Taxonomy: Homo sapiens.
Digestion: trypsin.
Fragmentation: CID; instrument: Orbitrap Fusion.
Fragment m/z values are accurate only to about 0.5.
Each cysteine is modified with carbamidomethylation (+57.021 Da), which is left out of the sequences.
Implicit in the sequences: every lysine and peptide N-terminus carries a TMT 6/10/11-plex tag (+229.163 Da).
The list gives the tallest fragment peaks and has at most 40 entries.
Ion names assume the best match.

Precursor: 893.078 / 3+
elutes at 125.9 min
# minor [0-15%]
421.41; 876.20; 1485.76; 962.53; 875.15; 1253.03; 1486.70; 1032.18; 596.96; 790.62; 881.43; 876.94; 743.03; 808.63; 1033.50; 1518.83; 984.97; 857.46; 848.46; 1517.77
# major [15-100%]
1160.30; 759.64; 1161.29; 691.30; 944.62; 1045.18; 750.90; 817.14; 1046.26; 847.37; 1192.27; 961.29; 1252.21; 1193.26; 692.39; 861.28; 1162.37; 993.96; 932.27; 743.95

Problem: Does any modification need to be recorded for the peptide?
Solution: No, none.

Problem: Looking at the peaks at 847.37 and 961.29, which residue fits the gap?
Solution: Observed difference: 113.92. Matching residue: asparagine (N). Residue mass: 114.04.

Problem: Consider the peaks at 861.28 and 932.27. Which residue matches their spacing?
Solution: For a gap of 70.99, the match is alanine (A), with residue mass 71.04.

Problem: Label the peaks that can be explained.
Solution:
691.30	y5
847.37	y7
961.29	y8
1032.18	y9
1192.27	y10
596.96	y10++
1517.77	y13
759.64	y13++
817.14	y14++
861.28	b5
932.27	b6
1045.18	b7
1160.30	b8
1485.76	b11
743.03	b11++
944.62	b15++
993.96	b16++
1252.21	b20++
984.97	b16-H2O++
692.39	y5 isotope
848.46	y7 isotope
1046.26	b7 isotope
1161.29	b8 isotope
1193.26	y10 isotope
1486.70	b11 isotope
1518.83	y13 isotope

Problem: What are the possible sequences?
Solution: DINECALDPEVCANGVCENLR [confident, 99%]

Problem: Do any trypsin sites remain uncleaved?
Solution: None.